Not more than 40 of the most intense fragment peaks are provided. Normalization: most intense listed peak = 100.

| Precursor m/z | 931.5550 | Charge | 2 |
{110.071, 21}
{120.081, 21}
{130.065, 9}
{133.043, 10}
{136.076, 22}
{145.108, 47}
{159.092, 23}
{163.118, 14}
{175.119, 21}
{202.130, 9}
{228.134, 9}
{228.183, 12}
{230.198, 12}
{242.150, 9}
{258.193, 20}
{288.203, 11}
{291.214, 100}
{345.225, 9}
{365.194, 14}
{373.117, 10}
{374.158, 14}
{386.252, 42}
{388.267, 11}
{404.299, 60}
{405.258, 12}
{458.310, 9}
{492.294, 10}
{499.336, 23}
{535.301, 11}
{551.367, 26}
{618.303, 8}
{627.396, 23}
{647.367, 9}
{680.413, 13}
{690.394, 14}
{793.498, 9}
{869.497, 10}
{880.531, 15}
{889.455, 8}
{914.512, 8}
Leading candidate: [iTRAQ4plex]-IQLQQNLSLEFLK[iTRAQ4plex] (firm)
Elemental formula: C80[13C]6H144N20[15N]2O23
Calculated mass: 1861.0917 Da
Share of listed intensity explained: 60%
Organism: Mus musculus
Order not shown by the fragments: Q5-N6
Fragment annotation:
120.081,immonium F
145.108,tag ion
228.134,int NL
230.198,a1
242.150,int QL
258.193,b1
291.214,y1
386.252,b2
404.299,y2
499.336,b3
551.367,y3
627.396,b4
680.413,y4
793.498,y5
869.497,b6
880.531,y6

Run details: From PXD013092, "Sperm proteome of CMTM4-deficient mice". Sample organism: Mus musculus. Sample details: material: sperm; itraq mix: Cmtm4 knockout and wild type. Protein cleavage by trypsin. Mass spectrometer used: Q Exactive.